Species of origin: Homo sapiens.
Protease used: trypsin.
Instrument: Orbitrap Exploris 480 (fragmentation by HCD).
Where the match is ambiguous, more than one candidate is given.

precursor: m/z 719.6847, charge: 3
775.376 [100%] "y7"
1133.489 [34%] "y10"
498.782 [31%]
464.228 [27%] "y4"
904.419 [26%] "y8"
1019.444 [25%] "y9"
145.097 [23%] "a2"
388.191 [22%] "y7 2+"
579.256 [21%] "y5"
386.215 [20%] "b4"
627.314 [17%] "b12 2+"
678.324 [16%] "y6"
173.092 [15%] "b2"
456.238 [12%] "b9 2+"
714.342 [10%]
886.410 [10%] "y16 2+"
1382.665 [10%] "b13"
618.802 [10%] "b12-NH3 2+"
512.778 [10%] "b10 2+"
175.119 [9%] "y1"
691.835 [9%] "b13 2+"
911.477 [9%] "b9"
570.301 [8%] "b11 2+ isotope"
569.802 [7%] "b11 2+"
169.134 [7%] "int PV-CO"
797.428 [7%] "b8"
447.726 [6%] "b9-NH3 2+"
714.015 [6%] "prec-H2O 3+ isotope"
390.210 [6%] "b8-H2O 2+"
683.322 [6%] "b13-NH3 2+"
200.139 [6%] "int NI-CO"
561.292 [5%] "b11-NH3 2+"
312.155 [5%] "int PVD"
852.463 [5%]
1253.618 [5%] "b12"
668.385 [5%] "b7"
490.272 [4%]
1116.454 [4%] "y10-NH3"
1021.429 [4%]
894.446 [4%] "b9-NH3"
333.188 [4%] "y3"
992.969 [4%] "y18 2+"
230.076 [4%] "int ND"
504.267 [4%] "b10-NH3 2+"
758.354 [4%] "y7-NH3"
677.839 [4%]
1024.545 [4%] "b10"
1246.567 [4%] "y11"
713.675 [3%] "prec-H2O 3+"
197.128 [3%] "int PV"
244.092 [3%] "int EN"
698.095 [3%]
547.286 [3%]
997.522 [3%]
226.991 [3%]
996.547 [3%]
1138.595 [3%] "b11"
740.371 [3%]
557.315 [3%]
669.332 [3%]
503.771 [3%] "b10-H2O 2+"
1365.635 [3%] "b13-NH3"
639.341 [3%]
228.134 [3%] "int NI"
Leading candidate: TAGRPGKENINDEPVDMSAR (0.99)
Formula: C87H145N29O33S; Calculated mass: 2156.0280 Da; Bonds covered: 14 of 19; From protein: Transcriptional repressor p66-beta (GATAD2B, Q8WXI9); Taxon: Homo sapiens; Precursor neutral mass: 2156.032 Da